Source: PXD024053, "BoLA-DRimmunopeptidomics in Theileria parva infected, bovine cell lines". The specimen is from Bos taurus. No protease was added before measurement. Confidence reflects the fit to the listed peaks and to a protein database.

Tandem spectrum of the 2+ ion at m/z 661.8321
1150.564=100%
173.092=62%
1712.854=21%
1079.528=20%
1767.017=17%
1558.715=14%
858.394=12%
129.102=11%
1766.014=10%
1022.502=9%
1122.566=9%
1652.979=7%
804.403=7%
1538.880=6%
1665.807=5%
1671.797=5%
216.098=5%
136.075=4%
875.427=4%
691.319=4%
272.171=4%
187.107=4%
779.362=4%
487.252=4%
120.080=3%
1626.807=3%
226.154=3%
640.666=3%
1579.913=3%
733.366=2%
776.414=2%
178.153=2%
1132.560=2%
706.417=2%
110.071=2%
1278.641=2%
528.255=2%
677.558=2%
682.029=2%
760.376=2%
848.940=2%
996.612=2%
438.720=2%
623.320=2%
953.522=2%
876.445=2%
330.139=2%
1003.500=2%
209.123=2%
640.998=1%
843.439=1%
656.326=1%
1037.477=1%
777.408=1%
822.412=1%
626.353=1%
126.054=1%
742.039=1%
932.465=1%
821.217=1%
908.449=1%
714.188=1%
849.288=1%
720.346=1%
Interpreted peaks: 110.071: immonium H; 120.080: immonium F; 136.075: immonium Y; 173.092: y2+; 528.255: b4+; 691.319: b5+; 804.403: b6+; 932.465: y9+; 1022.502: b8+; 1079.528: b9+; 1122.566: a10+; 1132.560: b10-H2O+; 1150.564: b10+
Best hit: KDFHYIAFGAPG (0.99)
Elemental formula: C64H87N15O16
Monoisotopic mass: 1321.6455 Da
Mass error: +3.1 ppm
Matched intensity: 54%
Bonds covered: 7 of 11
From protein: Integrin alpha-6 (ITGA6, E1BFQ6)
Location: 198-209